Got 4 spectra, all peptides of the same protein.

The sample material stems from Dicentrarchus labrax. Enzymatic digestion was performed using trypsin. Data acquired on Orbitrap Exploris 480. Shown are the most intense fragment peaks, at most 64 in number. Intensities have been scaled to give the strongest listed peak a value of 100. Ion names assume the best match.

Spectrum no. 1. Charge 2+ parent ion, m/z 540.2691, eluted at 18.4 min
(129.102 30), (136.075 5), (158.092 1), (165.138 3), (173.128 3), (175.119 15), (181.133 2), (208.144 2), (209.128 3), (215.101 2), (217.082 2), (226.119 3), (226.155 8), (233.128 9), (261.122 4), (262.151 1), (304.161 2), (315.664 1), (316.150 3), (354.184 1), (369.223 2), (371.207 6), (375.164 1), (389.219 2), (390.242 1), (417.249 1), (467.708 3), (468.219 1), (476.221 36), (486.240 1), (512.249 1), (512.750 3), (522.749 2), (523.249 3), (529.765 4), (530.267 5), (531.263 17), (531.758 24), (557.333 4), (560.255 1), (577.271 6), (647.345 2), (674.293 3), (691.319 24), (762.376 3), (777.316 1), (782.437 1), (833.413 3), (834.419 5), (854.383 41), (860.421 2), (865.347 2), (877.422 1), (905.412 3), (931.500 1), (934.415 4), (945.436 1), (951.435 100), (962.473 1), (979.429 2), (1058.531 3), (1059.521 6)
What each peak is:
mz,ion
175.12,y(1)
304.16,y(2)
417.25,y(3)
577.27,y(4)
691.32,y(5)
854.38,y(6)
951.44,y(7)
476.22,y(7)++
226.16,b(2)
389.22,b(3)
905.41,b(7)
158.09,y(1)-NH3
560.26,y(4)-NH3
674.29,y(5)-NH3
934.42,y(7)-NH3
467.71,y(7)-NH3++
208.14,b(2)-H2O
209.13,b(2)-NH3
371.21,b(3)-H2O
486.24,b(4)-NH3
877.42,a(7)
531.26,precursor-H2O++
531.76,precursor-NH3++
233.13,internal PY-CO
261.12,internal PY
375.16,internal PYN
136.08,Imm-Y
ID: KPYNC(+57.02)LER
Confidence: 99%

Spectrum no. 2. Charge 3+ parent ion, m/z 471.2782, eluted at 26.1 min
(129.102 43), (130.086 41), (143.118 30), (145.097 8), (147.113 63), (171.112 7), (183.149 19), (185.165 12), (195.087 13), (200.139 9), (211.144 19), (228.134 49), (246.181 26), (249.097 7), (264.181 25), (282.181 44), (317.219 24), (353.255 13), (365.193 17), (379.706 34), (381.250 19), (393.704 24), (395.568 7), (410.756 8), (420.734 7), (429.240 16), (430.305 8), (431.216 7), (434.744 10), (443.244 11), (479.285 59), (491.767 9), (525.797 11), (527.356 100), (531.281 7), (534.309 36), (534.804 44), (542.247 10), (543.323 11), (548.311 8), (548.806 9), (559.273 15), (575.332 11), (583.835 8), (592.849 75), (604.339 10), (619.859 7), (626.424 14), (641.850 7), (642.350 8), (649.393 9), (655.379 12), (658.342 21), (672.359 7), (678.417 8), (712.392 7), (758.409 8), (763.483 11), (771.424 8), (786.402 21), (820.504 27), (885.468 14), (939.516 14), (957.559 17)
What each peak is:
mz,ion
147.11,y(1)
246.18,y(2)
317.22,y(3)
430.31,y(4)
527.36,y(5)
264.18,y(5)++
626.42,y(6)
763.48,y(7)
820.50,y(8)
410.76,y(8)++
957.56,y(9)
479.29,y(9)++
592.85,y(11)++
395.57,y(11)+++
649.39,y(12)++
228.13,b(3)
786.40,b(8)
393.70,b(8)++
885.47,b(9)
491.77,b(10)++
548.31,b(11)++
129.10,y(1)-H2O
130.09,y(1)-NH3
534.80,y(10)-NH3++
200.14,a(3)
758.41,a(8)
143.12,internal GI-CO
171.11,internal GI
183.15,internal PL-CO
195.09,internal HG
211.14,internal PL
282.18,internal PLA
365.19,internal VQH
381.25,internal VPLA
431.22,internal HGHV
ID: GGIVQHGHVPLAVK
Confidence: 99%

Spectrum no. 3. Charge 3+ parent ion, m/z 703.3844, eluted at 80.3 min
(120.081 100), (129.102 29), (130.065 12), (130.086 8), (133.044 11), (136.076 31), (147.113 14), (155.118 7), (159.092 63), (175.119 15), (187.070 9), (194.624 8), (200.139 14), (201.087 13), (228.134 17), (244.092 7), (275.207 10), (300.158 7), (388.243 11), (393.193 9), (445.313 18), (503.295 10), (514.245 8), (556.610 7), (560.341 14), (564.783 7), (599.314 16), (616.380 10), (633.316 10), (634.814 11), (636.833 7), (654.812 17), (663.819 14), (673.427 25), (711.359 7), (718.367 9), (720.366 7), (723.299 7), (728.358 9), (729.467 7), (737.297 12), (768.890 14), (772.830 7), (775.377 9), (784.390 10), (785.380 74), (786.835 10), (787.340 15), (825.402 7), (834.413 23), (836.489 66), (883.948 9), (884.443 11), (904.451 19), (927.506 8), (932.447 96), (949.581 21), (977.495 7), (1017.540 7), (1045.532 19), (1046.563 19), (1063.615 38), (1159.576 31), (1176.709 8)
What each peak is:
mz,ion
147.11,y(1)
275.21,y(2)
445.31,y(4)
560.34,y(5)
673.43,y(6)
836.49,y(7)
949.58,y(8)
1063.62,y(9)
1176.71,y(10)
599.31,b(5)
300.16,b(5)++
728.36,b(6)
785.38,b(7)
393.19,b(7)++
932.45,b(8)
1045.53,b(9)
1159.58,b(10)
636.83,b(11)++
718.37,b(12)++
129.10,y(1)-H2O
130.09,y(1)-NH3
120.08,b(2)-NH3++
904.45,a(8)
1017.54,a(9)
187.07,internal EG
200.14,internal IN-CO
228.13,internal IN
136.08,Imm-Y
ID: RVDVEEGFINIYLDGLKK
Confidence: 99%

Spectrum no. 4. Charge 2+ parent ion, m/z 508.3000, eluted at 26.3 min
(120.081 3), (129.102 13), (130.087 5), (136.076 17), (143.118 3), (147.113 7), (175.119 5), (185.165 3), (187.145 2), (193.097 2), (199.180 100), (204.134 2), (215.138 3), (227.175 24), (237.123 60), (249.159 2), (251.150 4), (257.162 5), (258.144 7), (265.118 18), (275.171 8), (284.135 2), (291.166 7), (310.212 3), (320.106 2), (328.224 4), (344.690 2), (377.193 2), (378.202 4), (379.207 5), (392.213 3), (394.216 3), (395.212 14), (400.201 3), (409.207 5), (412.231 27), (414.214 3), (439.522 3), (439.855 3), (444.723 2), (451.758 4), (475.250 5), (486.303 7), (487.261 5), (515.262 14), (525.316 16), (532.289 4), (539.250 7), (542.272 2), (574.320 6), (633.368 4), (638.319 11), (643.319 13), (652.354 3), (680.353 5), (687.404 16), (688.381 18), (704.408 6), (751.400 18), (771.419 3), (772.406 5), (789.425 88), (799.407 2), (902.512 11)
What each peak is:
mz,ion
147.11,y(1)
275.17,y(2)
412.23,y(3)
525.32,y(4)
688.38,y(5)
344.69,y(5)++
789.43,y(6)
395.21,y(6)++
902.51,y(7)
451.76,y(7)++
227.18,b(2)
328.22,b(3)
129.10,y(1)-H2O
130.09,y(1)-NH3
257.16,y(2)-H2O
258.14,y(2)-NH3
771.42,y(6)-H2O
772.41,y(6)-NH3
310.21,b(3)-H2O
199.18,a(2)
187.15,internal IT-CO
215.14,internal IT
251.15,internal LH
379.21,internal LHQ
414.21,internal YLH
515.26,internal TYLH
542.27,internal YLHQ
136.08,Imm-Y
ID: LITYLHQK
Confidence: 99%
Looks chimeric with: TYLVM(+15.99)GTSK (2+, m/z 508.26): b(2) 265.12, b(3) 378.20, y(4) 392.21, y(5) 539.25, y(6) 638.32, y(7) 751.40

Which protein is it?
Alpha-2-macroglobulin (LOC127362918, A0A8P4G962).